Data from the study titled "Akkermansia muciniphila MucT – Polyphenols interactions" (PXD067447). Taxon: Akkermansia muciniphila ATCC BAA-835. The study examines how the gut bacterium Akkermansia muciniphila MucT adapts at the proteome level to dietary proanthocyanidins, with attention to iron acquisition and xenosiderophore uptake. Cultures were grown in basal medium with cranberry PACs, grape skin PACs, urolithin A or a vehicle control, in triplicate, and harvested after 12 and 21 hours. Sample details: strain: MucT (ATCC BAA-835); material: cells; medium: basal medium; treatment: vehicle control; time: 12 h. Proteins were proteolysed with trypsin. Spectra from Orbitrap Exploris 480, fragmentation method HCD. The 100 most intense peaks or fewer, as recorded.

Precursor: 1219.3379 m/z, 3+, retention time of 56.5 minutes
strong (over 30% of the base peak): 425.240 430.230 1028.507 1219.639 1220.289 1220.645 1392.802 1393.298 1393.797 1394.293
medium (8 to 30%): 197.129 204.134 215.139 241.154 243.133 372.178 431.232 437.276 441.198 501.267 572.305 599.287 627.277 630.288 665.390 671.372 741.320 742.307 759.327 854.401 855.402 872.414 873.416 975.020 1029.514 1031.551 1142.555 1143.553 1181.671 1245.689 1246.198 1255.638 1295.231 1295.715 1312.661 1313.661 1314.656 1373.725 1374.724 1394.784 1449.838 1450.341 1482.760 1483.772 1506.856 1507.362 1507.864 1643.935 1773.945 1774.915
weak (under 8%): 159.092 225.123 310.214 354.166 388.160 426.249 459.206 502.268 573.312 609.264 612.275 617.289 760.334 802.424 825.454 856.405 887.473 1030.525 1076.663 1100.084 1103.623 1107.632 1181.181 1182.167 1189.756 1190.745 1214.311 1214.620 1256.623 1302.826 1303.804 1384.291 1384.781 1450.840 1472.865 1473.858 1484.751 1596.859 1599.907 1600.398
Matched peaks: 204.134 = y2 +GK, 430.230 = y4 +PE, 501.267 = y5 +A, 572.305 = y6 +A, 671.372 = y7 +V, 802.424 = y8 +M, 1028.507 = y10 +PE, 1142.555 = y11 +N, 1255.638 = y12 +L, 1312.661 = y13 +G, 1482.760 = y15 +GI, 1181.181 = y24++, 1392.802 = y28++, 243.133 = b2 +EI, 372.178 = b3 +E, 459.206 = b4 +S, 759.327 = b6 +WN, 872.414 = b7 +L, 1384.291 = y28-NH3++, 225.123 = b2-H2O, 354.166 = b3-H2O, 441.198 = b4-H2O, 627.277 = b5-H2O, 741.320 = b6-H2O, 742.307 = b6-NH3, 854.401 = b7-H2O, 1107.632 = b21-NH3++, 215.139 = a2, 197.129 = internal PV, 310.214 = internal LPV, 388.160 = internal SWN, 599.287 = internal PEMVAA, 159.092 = imm W, 431.232 = y4 isotope, 502.268 = y5 isotope, 573.312 = y6 isotope, 760.334 = b6 isotope, 855.402 = b7-H2O isotope, 856.405 = b7-H2O 2nd isotope, 873.416 = b7 isotope, 1029.514 = y10 isotope, 1030.525 = y10 2nd isotope, 1143.553 = y11 isotope, 1313.661 = y13 isotope, 1314.656 = y13 2nd isotope, 1384.781 = y28-NH3++ isotope, 1393.298 = y28++ isotope, 1393.797 = y28++ 2nd isotope, 1394.293 = y28++ 3rd isotope, 1483.772 = y15 isotope
Peptide call: EIESWNLPVVQGVRGLGLLLGIGLNPEMVAAPEGK - 99%
Modified residues: none
Error: +3.0 ppm
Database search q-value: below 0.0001
Source protein: Acetylornithine and succinylornithine aminotransferase (Amuc_0872, B2UQH0)
Location: 330-364